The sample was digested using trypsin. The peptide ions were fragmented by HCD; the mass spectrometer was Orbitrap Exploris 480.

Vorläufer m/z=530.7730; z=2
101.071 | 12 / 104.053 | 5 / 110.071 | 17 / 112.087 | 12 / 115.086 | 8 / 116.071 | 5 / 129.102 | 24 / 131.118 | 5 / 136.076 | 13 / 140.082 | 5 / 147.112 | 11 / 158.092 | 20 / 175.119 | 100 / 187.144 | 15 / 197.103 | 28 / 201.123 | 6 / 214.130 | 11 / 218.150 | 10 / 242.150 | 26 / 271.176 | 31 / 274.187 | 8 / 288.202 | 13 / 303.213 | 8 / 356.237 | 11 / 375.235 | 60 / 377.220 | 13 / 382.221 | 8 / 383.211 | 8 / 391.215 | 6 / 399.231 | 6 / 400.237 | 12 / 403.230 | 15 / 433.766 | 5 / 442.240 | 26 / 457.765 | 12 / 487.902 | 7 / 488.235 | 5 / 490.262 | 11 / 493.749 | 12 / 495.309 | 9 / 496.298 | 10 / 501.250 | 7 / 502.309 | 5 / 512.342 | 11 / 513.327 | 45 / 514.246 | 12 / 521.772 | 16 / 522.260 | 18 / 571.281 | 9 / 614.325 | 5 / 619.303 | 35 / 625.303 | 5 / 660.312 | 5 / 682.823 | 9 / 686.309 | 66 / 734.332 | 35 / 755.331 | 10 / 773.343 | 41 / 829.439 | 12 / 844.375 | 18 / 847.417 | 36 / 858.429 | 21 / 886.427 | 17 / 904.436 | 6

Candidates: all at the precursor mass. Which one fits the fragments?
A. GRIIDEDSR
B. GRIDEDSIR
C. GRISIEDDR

Choice B (GRIDEDSIR).

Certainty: 0.99
Identified fragments: 175.119 y1, 288.202 y2, 375.235 y3, 490.262 y4, 619.303 y5, 734.332 y6, 847.417 y7, 214.130 b2, 442.240 b4, 571.281 b5, 686.309 b6, 773.343 b7, 886.427 b8, 158.092 y1-NH3, 271.176 y2-NH3, 493.749 y8-NH3++, 197.103 b2-NH3, 755.331 b7-H2O, 858.429 a8, 521.772 parent-H2O++, 522.260 parent-NH3++, 201.123 internal SI, 112.087 R-NH3 immonium